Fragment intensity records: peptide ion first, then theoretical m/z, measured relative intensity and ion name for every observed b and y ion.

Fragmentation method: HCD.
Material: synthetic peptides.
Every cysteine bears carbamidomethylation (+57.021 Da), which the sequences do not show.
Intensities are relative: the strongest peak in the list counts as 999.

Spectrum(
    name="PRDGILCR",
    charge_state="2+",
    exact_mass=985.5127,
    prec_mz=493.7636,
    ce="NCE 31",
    peakList=[(175.119, 634, "y1"), (254.161, 467, "b2"), (335.150, 103, "y2"), (369.188, 379, "b3"), (406.708, 17, "b7++"), (426.210, 57, "b4"), (445.237, 218, "y7++"), (539.294, 323, "b5"), (618.339, 807, "y5"), (652.378, 526, "b6"), (733.366, 999, "y6"), (812.408, 158, "b7")]
)

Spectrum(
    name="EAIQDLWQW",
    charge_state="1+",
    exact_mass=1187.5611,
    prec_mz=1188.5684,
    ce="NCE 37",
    peakList=[(201.087, 999, "b2"), (205.097, 103, "y1"), (314.171, 486, "b3"), (333.156, 104, "y2"), (442.230, 147, "b4"), (557.257, 401, "b5"), (670.341, 38, "b6"), (856.420, 62, "b7"), (984.479, 43, "b8")]
)

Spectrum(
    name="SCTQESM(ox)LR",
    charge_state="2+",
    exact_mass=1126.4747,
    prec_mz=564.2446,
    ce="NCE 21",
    peakList=[(175.119, 83, "y1"), (248.070, 663, "b2"), (288.203, 102, "y2"), (349.118, 148, "b3"), (435.238, 57, "y3"), (440.713, 200, "y7++"), (477.176, 98, "b4"), (520.729, 124, "y8++"), (522.270, 361, "y4"), (606.219, 144, "b5"), (651.313, 449, "y5"), (693.251, 16, "b6"), (779.372, 351, "y6"), (840.286, 24, "b7"), (880.419, 999, "y7")]
)

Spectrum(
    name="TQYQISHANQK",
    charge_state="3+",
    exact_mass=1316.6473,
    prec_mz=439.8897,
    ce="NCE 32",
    peakList=[(147.113, 614, "y1"), (230.114, 830, "b2"), (299.159, 142, "y5++"), (342.675, 269, "y6++"), (389.214, 238, "y3"), (399.217, 328, "y7++"), (460.251, 383, "y4"), (463.246, 254, "y8++"), (521.235, 172, "b4"), (544.778, 987, "y9++"), (597.310, 417, "y5"), (608.807, 153, "y10++"), (684.342, 999, "y6"), (797.426, 845, "y7")]
)